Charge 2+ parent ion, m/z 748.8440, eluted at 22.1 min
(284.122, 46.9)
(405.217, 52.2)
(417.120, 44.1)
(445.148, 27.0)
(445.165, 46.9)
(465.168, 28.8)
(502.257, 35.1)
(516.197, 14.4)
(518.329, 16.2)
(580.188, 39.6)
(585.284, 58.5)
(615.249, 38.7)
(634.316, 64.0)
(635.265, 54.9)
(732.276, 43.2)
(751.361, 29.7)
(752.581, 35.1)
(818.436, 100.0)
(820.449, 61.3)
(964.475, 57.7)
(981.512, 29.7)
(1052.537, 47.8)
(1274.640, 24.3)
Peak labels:
405.217  internal AYAV
445.165  b4
502.257  y4-NH3
516.197  b5
732.276  b7-H2O
818.436  y7
964.475  y8-NH3
981.512  y8
1052.537  y9
Proposed peptide: DDVDAYAVESQ(+0.98)KR (55%) / something else (45%)

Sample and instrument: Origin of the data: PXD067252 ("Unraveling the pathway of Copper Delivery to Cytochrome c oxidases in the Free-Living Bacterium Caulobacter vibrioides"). Taxon: Caulobacter vibrioides NA1000. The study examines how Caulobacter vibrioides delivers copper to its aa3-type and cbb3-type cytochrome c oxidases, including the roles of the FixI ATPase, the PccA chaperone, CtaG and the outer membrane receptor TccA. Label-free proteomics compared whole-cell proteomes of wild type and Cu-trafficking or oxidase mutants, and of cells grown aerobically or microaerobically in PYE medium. Conditions of this sample: strain: NA1000; material: whole cells. The protease here was trypsin. The instrument was timsTOF Pro.